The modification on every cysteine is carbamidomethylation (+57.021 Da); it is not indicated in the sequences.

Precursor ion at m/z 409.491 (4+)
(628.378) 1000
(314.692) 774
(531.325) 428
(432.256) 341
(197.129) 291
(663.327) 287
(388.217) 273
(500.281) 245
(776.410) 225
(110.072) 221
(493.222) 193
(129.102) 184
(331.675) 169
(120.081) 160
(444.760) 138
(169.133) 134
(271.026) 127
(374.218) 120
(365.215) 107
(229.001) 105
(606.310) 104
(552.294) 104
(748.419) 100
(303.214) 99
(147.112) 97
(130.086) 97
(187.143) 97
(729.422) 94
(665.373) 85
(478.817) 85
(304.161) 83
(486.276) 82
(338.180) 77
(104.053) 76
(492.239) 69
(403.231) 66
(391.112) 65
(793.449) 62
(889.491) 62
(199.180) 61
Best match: QLMHLGLLTPVERK
Assignment confidence: almost certain, 99%
Elemental formula: C73H127N21O19S; Bonds covered: 6 of 13; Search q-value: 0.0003; Neutral mass: 1633.935 Da
Peak labels: imm(M) (104.053), imm(H) (110.072), y1-H2O+ (129.102), y1-NH3+ (130.086), y1+ (147.112), internal PV-CO (169.133), internal PV (197.129), y2+ (303.214), y5++ (314.692), b6-H2O++ (331.675), y6++ (365.215), b7-H2O++ (388.217), y3+ (432.256), b8-H2O++ (444.760), b4-H2O+ (492.239), b4-NH3+ (493.222), y4+ (531.325), b5-NH3+ (606.310), y5+ (628.378), b6-NH3+ (663.327), y6+ (729.422), b7-NH3+ (776.410), b8-NH3+ (889.491)

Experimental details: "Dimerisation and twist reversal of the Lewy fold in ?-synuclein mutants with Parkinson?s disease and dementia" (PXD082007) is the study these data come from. This sample is of Homo sapiens origin. Digest: trypsin. Fragmentation = HCD.